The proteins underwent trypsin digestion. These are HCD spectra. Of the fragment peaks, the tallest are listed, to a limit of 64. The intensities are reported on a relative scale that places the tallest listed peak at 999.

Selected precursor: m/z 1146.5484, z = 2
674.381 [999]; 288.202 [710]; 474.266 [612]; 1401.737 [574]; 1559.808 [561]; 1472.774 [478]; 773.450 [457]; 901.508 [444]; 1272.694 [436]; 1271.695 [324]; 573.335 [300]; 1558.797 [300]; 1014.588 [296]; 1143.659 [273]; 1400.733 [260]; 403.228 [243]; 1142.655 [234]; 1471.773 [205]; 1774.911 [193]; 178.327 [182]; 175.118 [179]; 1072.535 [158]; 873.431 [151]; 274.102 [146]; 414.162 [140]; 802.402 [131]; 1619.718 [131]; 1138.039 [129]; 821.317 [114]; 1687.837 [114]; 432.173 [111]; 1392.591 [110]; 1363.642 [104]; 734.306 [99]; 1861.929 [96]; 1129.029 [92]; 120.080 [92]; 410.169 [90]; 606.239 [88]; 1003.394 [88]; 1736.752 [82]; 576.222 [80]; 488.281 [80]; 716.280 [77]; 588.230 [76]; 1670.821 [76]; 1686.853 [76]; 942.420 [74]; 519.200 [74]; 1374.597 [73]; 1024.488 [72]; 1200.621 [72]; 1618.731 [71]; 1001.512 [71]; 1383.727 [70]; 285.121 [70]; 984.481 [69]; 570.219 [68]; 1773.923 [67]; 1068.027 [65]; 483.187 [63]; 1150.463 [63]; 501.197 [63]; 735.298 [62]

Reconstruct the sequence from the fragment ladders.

Neutral precursor mass: 2291.082 Da, from m/z 1146.5484 at charge 2+.

In the y series, reading runs from the C-terminus and begins at water plus a proton (19.018):
y1 175.118: +156.100 = R
y2 288.202: +113.084 = L/I
y3 403.228: +115.026 = D
y4 474.266: +71.038 = A
y5 573.335: +99.069 = V
y6 674.381: +101.046 = T
y7 773.450: +99.069 = V
y8 901.508: +128.058 = Q
y9 1014.588: +113.080 = L/I
y10 1142.655: +128.067 = Q
y11 1271.695: +129.040 = E
y12 1400.733: +129.038 = E
y13 1471.773: +71.040 = A
y14 1558.797: +87.024 = S
y15 1686.853: +128.056 = Q
What is left from the last y ion to MH+: 605.24 = a stretch of undetermined residues

b ladder as read from the N-terminus, with a proton (1.007) as the base:
b? 432.173: +431.166 = a stretch of undetermined residues
b? 519.200: +87.027 = S
b? 606.239: +87.039 = S
b? 734.306: +128.067 = Q
b? 1150.463: +416.157 = a stretch of undetermined residues
b? 1618.731: +468.268 = a stretch of undetermined residues

Putting the steps together: {431.166}SSQSAEEQLQVTVADLR. This is not a full sequence. Read L as L or I.

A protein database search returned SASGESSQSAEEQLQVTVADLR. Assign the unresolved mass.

431.166: SASGE, 431.165 by calculation
Whole peptide: calculated 2291.088 Da, measured 2291.082.

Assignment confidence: 99%
Ions assigned: y1 = 175.118 | internal SGE = 274.102 | b4-H2O = 285.121 | y2 = 288.202 | y3 = 403.228 | b5-H2O = 414.162 | b5 = 432.173 | y4 = 474.266 | b6-H2O = 501.197 | b6 = 519.200 | y5 = 573.335 | b7-H2O = 588.230 | b7 = 606.239 | y6 = 674.381 | b8-H2O = 716.280 | b8 = 734.306 | y7 = 773.450 | b9 = 821.317 | y8 = 901.508 | b11-H2O = 1003.394 | y9 = 1014.588 | p-NH3^2+ = 1138.039 | y10 = 1142.655 | y10 iso1 = 1143.659 | b12 = 1150.463 | y11 = 1271.695 | y11 iso1 = 1272.694 | y12-NH3 = 1383.727 | y12 = 1400.733 | y13 = 1471.773 | y14 = 1558.797 | y14 iso1 = 1559.808 | b16 = 1618.731 | y15 = 1686.853 | y16 = 1773.923